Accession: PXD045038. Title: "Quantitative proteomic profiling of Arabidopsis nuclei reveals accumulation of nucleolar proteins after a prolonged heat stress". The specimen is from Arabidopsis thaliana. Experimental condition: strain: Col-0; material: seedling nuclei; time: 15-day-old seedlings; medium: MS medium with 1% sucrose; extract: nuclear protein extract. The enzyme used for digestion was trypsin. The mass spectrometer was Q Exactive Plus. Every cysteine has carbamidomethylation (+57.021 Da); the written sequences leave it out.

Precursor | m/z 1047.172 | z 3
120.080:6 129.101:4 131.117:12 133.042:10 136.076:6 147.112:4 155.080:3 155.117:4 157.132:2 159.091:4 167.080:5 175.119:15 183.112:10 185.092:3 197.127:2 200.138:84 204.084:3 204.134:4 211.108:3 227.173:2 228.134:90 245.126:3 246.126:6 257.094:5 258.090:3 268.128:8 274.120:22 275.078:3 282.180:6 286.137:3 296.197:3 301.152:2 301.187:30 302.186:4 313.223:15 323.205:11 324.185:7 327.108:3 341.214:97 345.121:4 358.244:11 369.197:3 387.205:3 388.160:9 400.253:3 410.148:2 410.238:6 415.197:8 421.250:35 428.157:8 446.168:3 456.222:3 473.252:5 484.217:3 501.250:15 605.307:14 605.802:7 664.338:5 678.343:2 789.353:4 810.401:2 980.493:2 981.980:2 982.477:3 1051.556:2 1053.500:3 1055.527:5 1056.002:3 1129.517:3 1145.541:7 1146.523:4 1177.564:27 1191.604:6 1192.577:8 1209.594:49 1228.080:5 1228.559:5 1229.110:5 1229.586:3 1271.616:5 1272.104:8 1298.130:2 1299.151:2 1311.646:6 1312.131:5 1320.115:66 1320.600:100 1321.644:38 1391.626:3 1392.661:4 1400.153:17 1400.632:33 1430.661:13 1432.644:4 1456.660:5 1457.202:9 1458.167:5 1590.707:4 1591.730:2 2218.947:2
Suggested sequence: NLLCPSTPFFFNTLYDPYREGADFVR
Chance of being right: 0.90
Formula: C146H207N35O41S; Matched intensity: 60%; Backbone bonds with an ion: 10 of 25; Protein: UDP-arabinopyranose mutase 1 (RGP1, Q9SRT9); Location: 133-158; Precursor neutral mass: 3138.494 Da
Fragment annotation: immonium F (120.080); immonium C(cam) (133.042); immonium Y (136.076); int(PS-H2O) (167.080); y1 (175.119); int(PS) (185.092); a2 (200.138); b2-NH3 (211.108); int(LL) (227.173); b2 (228.134); int(PF) (245.126); int(LC-CO) (246.126); int(CP) (258.090); int(PST-H2O) (268.128); int(LC) (274.120); int(PST) (286.137); a3 (313.223); b3-H2O (323.205); b3-NH3 (324.185); int(CPS-H2O) (327.108); b3 (341.214); int(CPS) (345.121); int(LLC) (387.205); y3 (421.250); int(CPST) (446.168); a4 (473.252); b4-NH3 (484.217); b4 (501.250); y10(2+) (605.307); y6 (664.338); y16(2+) (981.980); y16(2+) 13C (982.477); b10 (1177.564); y10-H2O (1191.604); y10-NH3 (1192.577); y10 (1209.594); y20(2+) (1228.080); b20-H2O(2+) (1229.586); y21(2+) (1271.616); y22(2+) (1320.115); y23-NH3(2+) (1391.626); y23(2+) (1400.153); y24(2+) (1456.660)